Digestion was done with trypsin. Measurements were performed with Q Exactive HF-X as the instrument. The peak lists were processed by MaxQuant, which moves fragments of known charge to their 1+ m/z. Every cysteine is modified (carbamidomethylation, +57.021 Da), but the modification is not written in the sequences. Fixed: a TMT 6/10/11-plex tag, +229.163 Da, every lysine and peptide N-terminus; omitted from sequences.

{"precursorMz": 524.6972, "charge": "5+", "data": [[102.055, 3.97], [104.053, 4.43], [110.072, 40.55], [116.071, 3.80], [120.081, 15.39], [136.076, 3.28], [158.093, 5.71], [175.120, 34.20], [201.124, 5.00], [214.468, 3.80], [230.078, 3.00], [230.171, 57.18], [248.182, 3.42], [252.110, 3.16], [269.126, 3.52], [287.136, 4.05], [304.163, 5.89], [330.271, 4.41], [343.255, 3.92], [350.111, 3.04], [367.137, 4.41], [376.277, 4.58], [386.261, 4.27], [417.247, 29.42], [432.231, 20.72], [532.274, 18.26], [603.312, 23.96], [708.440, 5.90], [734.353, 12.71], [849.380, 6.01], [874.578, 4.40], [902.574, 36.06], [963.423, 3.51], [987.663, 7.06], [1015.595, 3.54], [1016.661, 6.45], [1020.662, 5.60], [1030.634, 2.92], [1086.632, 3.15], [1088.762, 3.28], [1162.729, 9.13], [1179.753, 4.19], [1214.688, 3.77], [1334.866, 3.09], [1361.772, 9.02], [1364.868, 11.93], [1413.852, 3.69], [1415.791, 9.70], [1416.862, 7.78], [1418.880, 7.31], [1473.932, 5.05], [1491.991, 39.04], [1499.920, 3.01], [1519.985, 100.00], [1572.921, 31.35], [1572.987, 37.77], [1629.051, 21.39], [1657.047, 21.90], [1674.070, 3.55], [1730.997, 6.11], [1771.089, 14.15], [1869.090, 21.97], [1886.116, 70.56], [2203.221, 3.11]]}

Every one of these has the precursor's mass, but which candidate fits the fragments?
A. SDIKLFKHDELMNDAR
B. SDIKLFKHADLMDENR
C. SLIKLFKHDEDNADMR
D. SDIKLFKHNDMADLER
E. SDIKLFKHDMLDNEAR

Final answer: D, SDIKLFKHNDMADLER. Counting the matched b and y ions gives 7 for A, 7 for B, 1 for C, 16 for D and 7 for E.

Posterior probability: 99%
Explained peaks:
  1519.985 b(7)
  1886.116 b(10)
  230.171 intact tag
  110.072 Imm-H
  1491.991 a(7)
  902.574 b(4)
  175.120 y(1)
  417.247 y(3)
  603.312 y(5)
  1869.090 b(10)-17
  1657.047 b(8)
  1629.051 a(8)
  432.231 b(2)
  532.274 y(4)
  120.081 Imm-F
  1771.089 b(9)
  734.353 y(6)
  1162.729 b(6)
  849.380 y(7)
  304.163 y(2)
  158.093 y(1)-17
  104.053 Imm-M
  367.137 int HND
  874.578 a(4)
  287.136 y(2)-17
  102.055 Imm-E
  963.423 y(8)
  252.110 int HN
  2203.221 b(13)
  230.078 int ND